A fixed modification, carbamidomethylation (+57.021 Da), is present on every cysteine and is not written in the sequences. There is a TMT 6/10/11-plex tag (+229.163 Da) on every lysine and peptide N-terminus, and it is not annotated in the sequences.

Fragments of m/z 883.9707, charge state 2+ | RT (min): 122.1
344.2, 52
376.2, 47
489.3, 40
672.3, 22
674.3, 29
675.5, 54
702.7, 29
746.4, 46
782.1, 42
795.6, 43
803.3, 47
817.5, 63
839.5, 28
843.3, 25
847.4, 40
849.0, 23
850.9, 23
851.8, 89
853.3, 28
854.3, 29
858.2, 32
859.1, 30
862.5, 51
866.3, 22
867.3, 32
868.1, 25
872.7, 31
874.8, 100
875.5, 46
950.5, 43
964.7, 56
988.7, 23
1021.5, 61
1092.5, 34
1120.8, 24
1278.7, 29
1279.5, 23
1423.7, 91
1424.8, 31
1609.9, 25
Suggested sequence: NPCAMFAAGEIK
Posterior probability: 99%
Calculated mass: 1765.9261 Da | Mass error: +0.4 ppm | Matched intensity: 52% | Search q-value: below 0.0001 | Protein match: Supervillin (SVIL, O95425) | Observed mass: 1765.927 Da
Peak identities: [(874.8, "precursor-18(2+)"), (1423.7, "y11"), (817.5, "y6"), (1021.5, "b7"), (964.7, "y7"), (675.5, "y4"), (344.2, "b1"), (376.2, "y1"), (803.3, "b5"), (746.4, "y5"), (950.5, "b6"), (489.3, "y2"), (1092.5, "b8"), (1424.8, "y11+i"), (1278.7, "b10"), (1279.5, "b10+i"), (672.3, "b4")]

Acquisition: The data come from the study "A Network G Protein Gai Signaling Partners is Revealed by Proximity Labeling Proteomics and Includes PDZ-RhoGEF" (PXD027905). In terms of species, the sample is from Homo sapiens. Digestion enzyme: trypsin. The fragmentation method was CID, and the measurements were made on Orbitrap Fusion. Fragments were measured at unit resolution, so match them within 0.5 m/z.